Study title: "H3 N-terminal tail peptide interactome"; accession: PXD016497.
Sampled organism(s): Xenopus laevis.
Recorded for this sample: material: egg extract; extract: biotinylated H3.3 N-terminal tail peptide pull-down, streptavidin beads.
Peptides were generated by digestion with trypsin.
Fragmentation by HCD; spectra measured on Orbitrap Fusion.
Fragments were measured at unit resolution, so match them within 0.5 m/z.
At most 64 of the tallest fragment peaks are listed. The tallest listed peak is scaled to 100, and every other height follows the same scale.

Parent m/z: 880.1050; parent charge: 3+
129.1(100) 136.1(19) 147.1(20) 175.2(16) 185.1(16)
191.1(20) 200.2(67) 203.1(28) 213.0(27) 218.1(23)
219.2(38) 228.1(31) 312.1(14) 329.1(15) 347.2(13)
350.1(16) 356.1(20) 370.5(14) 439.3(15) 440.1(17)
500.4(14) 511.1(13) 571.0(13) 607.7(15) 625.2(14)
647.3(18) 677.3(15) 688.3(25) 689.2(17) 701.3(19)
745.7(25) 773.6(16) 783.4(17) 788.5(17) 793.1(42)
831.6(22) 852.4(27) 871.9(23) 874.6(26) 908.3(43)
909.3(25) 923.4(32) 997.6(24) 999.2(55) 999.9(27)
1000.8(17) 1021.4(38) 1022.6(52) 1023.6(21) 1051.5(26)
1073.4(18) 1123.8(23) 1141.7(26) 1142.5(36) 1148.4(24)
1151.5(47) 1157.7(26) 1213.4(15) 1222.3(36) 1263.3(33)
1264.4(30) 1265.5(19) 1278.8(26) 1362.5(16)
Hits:
1. NLQGAKEDYEKVLELDANNFEAK: very high, 99%
Mods: none
Elemental formula: C115H180N30O41
Theoretical neutral mass: 2637.2922 Da
Error: +0.4 ppm
Bond coverage: 12 of 22
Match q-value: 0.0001
Organism: Xenopus laevis
Measured neutral mass: 2637.293 Da
What each peak is: 129.1 (y(1)-H2O) | 200.2 (a(2) or y(2)-H2O) | 908.3 (y(8)) | 1021.4 (y(9)) | 1142.5 (y(20)^2) | 923.4 (b(16)^2) | 228.1 (b(2)) | 688.3 (b(12)^2) | 909.3 (y(8) isotope) | 745.7 (y(13)^2) | 1148.4 (b(10)) | 218.1 (y(2)) | 831.6 (b(22)^3) | 356.1 (b(3)) | 147.1 (y(1)) | 136.1 (imm. Y) | 1073.4 (b(19)^2) | 1362.5 (y(12)) | 329.1 (y(3)-H2O) | 347.2 (y(3)) | 511.1 (y(9)^2)